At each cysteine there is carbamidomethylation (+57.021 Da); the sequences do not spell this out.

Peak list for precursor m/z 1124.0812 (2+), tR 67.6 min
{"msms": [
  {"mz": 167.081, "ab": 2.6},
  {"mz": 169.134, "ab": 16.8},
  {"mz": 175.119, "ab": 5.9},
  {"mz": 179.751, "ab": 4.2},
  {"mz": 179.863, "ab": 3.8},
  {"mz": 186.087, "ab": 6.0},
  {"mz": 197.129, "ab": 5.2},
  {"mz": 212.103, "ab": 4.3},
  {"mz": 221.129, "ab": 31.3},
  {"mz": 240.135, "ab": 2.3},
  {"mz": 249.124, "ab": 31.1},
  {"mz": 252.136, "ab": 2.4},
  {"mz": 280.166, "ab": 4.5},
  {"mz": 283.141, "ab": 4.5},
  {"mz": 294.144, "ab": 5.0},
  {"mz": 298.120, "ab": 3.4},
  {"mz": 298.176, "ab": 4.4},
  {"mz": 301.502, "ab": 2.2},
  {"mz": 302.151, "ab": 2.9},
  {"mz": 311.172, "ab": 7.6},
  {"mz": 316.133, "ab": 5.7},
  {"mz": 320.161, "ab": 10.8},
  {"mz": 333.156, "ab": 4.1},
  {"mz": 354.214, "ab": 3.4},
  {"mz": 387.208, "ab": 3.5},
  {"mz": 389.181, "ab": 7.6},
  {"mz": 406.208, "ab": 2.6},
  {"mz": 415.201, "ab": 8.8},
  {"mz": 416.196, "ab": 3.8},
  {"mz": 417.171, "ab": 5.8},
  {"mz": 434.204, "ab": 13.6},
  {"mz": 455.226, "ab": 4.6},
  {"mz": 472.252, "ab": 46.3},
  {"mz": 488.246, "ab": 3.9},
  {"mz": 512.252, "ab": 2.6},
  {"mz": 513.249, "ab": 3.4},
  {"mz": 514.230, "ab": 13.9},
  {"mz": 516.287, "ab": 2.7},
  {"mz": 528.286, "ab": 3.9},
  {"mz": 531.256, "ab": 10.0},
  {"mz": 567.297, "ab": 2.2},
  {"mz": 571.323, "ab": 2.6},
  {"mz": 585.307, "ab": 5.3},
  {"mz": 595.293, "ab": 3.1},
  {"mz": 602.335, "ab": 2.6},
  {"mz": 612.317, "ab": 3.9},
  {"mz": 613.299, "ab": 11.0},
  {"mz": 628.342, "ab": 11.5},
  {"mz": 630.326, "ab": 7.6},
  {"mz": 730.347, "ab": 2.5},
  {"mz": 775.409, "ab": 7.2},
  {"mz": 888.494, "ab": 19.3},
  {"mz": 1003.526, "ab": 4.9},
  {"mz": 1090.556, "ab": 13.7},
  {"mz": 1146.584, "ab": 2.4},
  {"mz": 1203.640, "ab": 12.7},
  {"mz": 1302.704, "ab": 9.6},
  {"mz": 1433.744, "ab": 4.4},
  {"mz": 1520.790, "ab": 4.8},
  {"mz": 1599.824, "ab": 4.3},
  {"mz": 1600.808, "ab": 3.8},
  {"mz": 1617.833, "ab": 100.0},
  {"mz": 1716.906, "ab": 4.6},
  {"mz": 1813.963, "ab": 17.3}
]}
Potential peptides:
1. TFANPVPSMVISDLFGVPAER (very strong)
Molecular formula: C102H159N25O30S
Monoisotopic mass: 2246.1405 Da
Precursor mass error: +3.3 ppm
Bond coverage: 17 of 20
Neutral mass: 2246.148 Da
Identified fragments: y1 175.119; y4 472.252; y5 571.323; y6 628.342; y7 775.409; y8 888.494; y9 1003.526; y10 1090.556; y11 1203.640; y12 1302.704; y13 1433.744; y14 1520.790; y15 1617.833; y16 1716.906; y17 1813.963; b2 249.124; b3 320.161; b4 434.204; b5 531.256; b6 630.326; y4-NH3 455.226; y15-H2O 1599.824; y15-NH3 1600.808; b3-H2O 302.151; b4-H2O 416.196; b5-H2O 513.249; b5-NH3 514.230; b6-H2O 612.317; b6-NH3 613.299; a2 221.129; a4 406.208; a6 602.335; int. PV-CO 169.134; int. AN 186.087; int. PV 197.129; int. NP 212.103; int. ANP 283.141; int. PSM-H2O 298.120; int. NPV 311.172; int. PSM 316.133; int. FAN 333.156; int. VPSM 415.201; int. PVPSM 512.252; int. PSMVI 528.286

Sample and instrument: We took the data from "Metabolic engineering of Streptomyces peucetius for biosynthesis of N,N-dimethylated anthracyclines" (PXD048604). Taxonomy: Streptomyces peucetius subsp. caesius. Digested with trypsin. The mass spectrometer used was Q Exactive HF, with HCD as the fragmentation method.